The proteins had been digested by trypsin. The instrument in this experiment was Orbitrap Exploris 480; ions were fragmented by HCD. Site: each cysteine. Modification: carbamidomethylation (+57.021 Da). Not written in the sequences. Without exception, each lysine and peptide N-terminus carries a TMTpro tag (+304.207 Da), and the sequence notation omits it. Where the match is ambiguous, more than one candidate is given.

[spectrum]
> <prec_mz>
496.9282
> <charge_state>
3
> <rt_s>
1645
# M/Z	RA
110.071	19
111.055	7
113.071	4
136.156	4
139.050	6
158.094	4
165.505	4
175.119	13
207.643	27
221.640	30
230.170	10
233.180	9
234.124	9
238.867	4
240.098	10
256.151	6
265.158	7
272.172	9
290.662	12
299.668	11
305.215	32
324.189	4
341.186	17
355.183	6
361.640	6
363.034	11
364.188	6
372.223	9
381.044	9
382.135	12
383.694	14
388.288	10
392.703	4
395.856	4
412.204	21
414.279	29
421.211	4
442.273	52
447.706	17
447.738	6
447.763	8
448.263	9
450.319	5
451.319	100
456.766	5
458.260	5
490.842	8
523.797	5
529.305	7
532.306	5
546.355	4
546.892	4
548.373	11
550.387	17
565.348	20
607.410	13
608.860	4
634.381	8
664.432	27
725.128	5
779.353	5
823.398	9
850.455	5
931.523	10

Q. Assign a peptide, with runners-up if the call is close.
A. HSS[Phospho]EGGVK [95%]

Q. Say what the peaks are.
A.
110.071 H immonium
221.640 b1++
256.151 b2-H2O++
265.158 b2++
299.668 b3-H3PO4++
305.215 intact tag
364.188 b4-H3PO4++
392.703 b5-H3PO4++
414.279 a1+
421.211 b6-H3PO4++
442.273 b1+
451.319 y1+
529.305 b2+
550.387 y2+
607.410 y3+
664.432 y4+

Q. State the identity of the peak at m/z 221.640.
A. The annotation at m/z 221.640 is b1++, which stands for the first residue (H), charge 2+.

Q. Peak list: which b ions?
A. b1 and b2.

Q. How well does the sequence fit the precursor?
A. The theoretical value, m/z 496.9283, yields a relative error of -0.2 ppm.